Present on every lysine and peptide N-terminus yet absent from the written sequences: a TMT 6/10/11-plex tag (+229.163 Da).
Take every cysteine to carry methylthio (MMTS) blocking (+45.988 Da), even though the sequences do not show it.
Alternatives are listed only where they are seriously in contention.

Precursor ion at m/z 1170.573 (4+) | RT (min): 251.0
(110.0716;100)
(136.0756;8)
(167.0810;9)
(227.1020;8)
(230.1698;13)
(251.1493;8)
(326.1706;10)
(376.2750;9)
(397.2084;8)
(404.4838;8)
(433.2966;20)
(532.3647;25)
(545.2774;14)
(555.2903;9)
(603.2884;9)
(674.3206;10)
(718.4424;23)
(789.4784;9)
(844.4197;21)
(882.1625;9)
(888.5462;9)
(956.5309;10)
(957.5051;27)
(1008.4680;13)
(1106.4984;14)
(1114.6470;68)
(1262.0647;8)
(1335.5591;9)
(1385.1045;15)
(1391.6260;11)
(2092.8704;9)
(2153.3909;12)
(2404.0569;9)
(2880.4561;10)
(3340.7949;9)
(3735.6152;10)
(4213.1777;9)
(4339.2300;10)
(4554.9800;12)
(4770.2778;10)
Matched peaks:
y1 376.2750
y2 433.2966
y3 532.3647
y4 718.4424
y5 789.4784
y6 888.5462
y8 1114.6470
y15 2+ 956.5309
b3 545.2774
b4 674.3206
b6 844.4197
b7 957.5051
b8 1106.4984
b11 1391.6260
int PE 227.1020
int HI 251.1493
int PEV 326.1706
int PEVA 397.2084
Imm-H 110.0716
Imm-Y 136.0756
cleaved tag 230.1698
Best candidate: AEDEGILCVEGMAGGAVHIDYNCVPSVIYTHPEVAWVGK
Conf.: 0.90
PTMs: only the fixed ones
Monoisotopic mass: 4678.2444 Da
Cleavages seen: 14 of 38
Residues whose order the peaks leave open: A1-D3, G5-I6, V9-G11, M12-V24, P25-H31, P32-E33

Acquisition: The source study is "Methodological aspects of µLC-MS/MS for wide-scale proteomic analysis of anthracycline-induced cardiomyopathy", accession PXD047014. The sample is from Oryctolagus cuniculus. Conditions of this sample: strain: New Zealand White; material: left ventricular myocardium; tmt channels: daunorubicin-treated and saline control, 3 animals each. Enzyme used for proteolysis: trypsin. Instrument: Q Exactive (fragmentation by HCD).